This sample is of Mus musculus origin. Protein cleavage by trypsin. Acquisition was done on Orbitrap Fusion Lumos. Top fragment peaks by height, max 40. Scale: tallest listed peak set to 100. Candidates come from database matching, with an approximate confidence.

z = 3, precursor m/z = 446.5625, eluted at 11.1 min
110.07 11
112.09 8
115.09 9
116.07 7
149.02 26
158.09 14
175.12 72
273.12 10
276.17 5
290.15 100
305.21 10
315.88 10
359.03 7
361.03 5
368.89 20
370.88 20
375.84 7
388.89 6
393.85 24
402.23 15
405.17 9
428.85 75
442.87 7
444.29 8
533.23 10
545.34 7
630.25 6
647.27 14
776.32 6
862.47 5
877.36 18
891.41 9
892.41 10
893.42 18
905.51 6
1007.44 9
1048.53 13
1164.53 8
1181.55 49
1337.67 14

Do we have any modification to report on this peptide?
Yes. To report: a TMTpro tag on the N-terminus.

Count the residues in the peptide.
Peptide length = 9 residues.

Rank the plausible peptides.
1. (tmtpro)-RTENGADDR (99%)

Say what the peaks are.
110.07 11 ?
112.09 8 immonium R-NH3
115.09 9 ?
116.07 7 ?
149.02 26 ?
158.09 14 y1-NH3
175.12 72 y1
273.12 10 y2-NH3
276.17 5 ?
290.15 100 y2
305.21 10 whole tag
315.88 10 ?
359.03 7 ?
361.03 5 ?
368.89 20 ?
370.88 20 ?
375.84 7 ?
388.89 6 ?
393.85 24 ?
402.23 15 ?
405.17 9 y3
428.85 75 ?
442.87 7 ?
444.29 8 ?
533.23 10 y5
545.34 7 b2-NH3
630.25 6 y6-NH3
647.27 14 y6
776.32 6 y7
862.47 5 b5
877.36 18 y8
891.41 9 ?
892.41 10 ?
893.42 18 ?
905.51 6 ?
1007.44 9 ?
1048.53 13 b7
1164.53 8 ?
1181.55 49 ?
1337.67 14 precursor

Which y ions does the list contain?
y1, y2, y3, y5, y6, y7 and y8.

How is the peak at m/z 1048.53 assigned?
You are looking at b7 at m/z 1048.53, which corresponds to the first 7 residues (RTENGAD), charge 1+.

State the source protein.
Ashwin (Q922M7), residues 117 to 125.

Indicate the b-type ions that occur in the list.
b5 and b7.